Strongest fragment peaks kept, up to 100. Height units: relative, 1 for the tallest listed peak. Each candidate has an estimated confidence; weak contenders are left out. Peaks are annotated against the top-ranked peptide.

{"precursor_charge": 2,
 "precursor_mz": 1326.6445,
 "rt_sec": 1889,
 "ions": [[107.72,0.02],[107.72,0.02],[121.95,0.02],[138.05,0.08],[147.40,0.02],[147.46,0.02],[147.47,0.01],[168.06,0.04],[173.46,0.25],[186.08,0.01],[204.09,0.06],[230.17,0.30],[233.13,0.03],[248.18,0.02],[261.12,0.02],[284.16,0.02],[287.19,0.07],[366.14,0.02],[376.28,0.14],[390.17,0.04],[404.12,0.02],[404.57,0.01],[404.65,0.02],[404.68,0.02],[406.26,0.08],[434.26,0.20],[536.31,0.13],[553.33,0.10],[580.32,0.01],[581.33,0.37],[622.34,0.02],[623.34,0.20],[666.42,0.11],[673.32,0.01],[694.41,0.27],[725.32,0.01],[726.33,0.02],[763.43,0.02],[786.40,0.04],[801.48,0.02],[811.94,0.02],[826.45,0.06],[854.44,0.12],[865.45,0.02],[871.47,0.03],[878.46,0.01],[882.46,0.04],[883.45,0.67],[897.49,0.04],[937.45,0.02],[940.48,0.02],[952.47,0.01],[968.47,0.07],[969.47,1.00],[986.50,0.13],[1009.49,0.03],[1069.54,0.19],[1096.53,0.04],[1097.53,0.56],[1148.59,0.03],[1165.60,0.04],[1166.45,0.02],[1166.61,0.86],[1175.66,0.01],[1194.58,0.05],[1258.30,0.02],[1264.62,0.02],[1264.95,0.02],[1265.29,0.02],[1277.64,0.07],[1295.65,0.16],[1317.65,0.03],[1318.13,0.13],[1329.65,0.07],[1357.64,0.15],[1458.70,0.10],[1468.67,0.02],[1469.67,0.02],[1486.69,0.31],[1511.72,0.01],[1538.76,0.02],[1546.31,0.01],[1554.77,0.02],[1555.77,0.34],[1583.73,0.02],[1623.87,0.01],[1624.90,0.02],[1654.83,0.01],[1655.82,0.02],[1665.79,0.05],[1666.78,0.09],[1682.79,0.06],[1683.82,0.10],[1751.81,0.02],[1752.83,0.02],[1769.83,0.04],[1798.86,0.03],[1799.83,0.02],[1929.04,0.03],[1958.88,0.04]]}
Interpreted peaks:
- 230.17: intact tag
- 233.13: int PY-CO
- 261.12: int PY
- 284.16: int PVS
- 287.19: b1
- 376.28: y1
- 390.17: int PYE
- 404.12: int C[+57.0215]DQ
- 406.26: a2
- 434.26: b2
- 536.31: y2
- 553.33: a3
- 581.33: b3
- 623.34: y3
- 666.42: a4
- 673.32: int PYEPVS
- 694.41: b4
- 786.40: y4
- 826.45: a5
- 854.44: b5
- 865.45: y5-H2O
- 883.45: y5
- 952.47: y6-H2O
- 969.47: b6
- 1069.54: a7
- 1097.53: b7
- 1148.59: y8-H2O
- 1166.61: y8
- 1194.58: b8
- 1277.64: y9-H2O
- 1295.65: y9
- 1317.65: p-H2O^2+
- 1318.13: p-NH3^2+
- 1329.65: a9
- 1357.64: b9
- 1458.70: y10
- 1468.67: b10-H2O
- 1469.67: b10-NH3
- 1486.69: b10
- 1555.77: y11
- 1583.73: b11
- 1665.79: b12-NH3
- 1666.78: y12-NH3
- 1682.79: b12
- 1683.82: y12
- 1769.83: b13
- 1798.86: y13
- 1958.88: y14
Possible peptides:
* [+229.1629]-GFFIC[+57.0215]DQPYEPVSPYSC[+57.0215]K[+229.1629], secure
Mods: a TMT 6/10/11-plex tag on the N-terminus, carbamidomethylation on C5, carbamidomethylation on C17 and a TMT 6/10/11-plex tag on K18; Chemical formula: C116[13C]8H180N24[15N]2O34S2; Precursor mass error: -2.3 ppm; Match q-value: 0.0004; From protein: Bifunctional glutamate/proline--tRNA ligase (EPRS1, P07814); Taxon: Homo sapiens; Order not fixed by the main ion series: none

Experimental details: The origin of the sample is Homo sapiens. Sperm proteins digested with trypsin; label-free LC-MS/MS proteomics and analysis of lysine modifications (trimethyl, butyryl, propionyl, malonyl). Sample details: material: sperm from semen; clinical group: normal. Cleavage enzyme: trypsin. The spectra come from Orbitrap Fusion, and fragmentation was by HCD.